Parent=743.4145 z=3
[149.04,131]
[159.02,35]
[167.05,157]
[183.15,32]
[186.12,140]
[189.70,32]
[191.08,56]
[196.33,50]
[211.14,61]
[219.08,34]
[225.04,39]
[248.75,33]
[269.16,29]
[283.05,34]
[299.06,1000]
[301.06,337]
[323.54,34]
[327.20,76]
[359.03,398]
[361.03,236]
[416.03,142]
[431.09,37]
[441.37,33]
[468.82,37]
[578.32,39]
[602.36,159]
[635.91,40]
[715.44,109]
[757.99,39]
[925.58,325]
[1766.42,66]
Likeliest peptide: NVLLNQYVEETPLISVIQR (0.60); else none of these (0.40)
Marked peaks:
a2 186.12
b3 327.20
y5 602.36
y6 715.44
y8 925.58

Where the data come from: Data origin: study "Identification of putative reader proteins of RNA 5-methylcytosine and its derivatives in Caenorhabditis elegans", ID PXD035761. Organism: Caenorhabditis elegans. Digest: trypsin. The peptides were measured on Q Exactive. Fragments with a clear isotope pattern were recalculated as singly charged ions.